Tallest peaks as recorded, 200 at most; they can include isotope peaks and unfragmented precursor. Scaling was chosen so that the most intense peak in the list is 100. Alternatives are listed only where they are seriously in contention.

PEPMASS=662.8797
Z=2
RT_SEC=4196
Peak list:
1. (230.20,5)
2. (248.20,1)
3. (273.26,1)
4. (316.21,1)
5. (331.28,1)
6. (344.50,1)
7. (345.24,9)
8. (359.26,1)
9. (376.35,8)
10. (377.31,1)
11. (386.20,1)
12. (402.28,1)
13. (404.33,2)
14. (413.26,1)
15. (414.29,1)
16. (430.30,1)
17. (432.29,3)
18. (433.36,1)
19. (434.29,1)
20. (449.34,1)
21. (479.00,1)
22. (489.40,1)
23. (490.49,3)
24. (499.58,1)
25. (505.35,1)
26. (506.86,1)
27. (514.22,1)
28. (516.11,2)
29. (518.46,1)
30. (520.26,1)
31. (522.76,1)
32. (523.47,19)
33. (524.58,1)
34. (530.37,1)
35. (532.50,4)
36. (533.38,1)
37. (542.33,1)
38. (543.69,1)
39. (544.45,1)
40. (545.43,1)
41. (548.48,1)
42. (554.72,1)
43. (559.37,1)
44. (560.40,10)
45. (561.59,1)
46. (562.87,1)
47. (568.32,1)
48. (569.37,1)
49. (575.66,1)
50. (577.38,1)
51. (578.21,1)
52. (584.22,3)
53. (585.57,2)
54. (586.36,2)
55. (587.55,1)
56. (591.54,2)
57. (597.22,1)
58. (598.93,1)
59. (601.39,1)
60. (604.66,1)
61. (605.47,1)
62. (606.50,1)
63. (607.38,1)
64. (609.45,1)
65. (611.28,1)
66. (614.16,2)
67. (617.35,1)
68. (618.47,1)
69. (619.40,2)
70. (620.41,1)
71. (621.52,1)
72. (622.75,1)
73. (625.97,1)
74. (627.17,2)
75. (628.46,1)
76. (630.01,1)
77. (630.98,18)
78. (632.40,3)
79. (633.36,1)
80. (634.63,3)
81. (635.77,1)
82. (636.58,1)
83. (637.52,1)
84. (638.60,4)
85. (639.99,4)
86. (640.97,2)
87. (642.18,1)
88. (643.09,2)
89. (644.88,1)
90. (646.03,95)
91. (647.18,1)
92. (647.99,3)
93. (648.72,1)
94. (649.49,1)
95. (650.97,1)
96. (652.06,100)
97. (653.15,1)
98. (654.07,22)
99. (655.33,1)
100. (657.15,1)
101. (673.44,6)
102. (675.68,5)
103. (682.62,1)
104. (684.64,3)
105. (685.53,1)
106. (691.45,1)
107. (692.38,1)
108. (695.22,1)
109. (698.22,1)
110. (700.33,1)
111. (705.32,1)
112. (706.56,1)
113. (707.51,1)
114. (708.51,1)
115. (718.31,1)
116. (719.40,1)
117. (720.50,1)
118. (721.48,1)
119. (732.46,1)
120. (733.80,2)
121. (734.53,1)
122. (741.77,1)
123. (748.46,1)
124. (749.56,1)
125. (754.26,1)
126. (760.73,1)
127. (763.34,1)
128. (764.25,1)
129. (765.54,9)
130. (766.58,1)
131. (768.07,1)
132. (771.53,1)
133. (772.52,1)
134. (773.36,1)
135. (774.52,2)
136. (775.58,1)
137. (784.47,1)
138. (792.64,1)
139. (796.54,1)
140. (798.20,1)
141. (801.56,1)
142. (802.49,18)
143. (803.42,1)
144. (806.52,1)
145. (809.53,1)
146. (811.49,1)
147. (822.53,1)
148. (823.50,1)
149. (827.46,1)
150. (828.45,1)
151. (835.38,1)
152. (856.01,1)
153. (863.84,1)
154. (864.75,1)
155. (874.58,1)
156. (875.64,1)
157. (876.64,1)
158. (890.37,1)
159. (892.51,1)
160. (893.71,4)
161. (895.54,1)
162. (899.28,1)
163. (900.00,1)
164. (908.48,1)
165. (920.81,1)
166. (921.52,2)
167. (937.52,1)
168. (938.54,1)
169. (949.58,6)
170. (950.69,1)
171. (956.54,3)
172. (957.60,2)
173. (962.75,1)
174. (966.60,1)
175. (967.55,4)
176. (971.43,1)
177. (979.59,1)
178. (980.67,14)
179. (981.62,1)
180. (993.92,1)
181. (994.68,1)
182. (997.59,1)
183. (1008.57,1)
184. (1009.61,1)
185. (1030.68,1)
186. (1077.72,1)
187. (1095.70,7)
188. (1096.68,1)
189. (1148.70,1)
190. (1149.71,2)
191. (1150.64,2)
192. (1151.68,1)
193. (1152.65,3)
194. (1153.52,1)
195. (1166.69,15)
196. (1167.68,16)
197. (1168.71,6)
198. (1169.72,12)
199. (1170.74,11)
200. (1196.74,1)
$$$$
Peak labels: 376.35 is y1 +K[+229.1629], 523.47 is y2 +F, 765.54 is y4 +LE, 893.71 is y5 +Q, 980.67 is y6 +S, 345.24 is b1 +[+229.1629]-D, 432.29 is b2 +S, 560.40 is b3 +Q, 673.44 is b4 +L, 802.49 is b5 +E, 949.58 is b6 +F, 532.50 is a3, 654.07 is p-H2O^2, 377.31 is y1 M+1, 433.36 is b2 M+1, 524.58 is y2 M+1, 561.59 is b3 M+1, 766.58 is y4 M+1, 803.42 is b5 M+1, 950.69 is b6 M+1, 981.62 is y6 M+1
Peptide candidates:
- [+229.1629]-DSQLEFK[+229.1629]	firm
Precursor mass error: +0.6 ppm | Matched intensity: 23% | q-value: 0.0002 | Source protein: Tectonin beta-propeller repeat-containing protein 1 (TECPR1, Q7Z6L1) | Location: 30-36 | Neutral mass: 1323.745 Da

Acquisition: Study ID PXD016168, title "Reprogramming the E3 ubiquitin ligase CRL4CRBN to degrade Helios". This sample is of Homo sapiens origin. Conditions of this sample: run type: fraction series; strain: Jurkat; material: cells; health: T-cell acute lymphoblastic leukemia cell line; time: 4 hours; tmt channels: vehicle (DMSO) x3, ALV1 1 µM, ALV2 1 µM; fraction: 19. Enzyme: trypsin. Mass spectrometer Orbitrap Fusion Lumos, fragmentation CID. Low-resolution MS/MS; allow 0.5 m/z on fragment masses.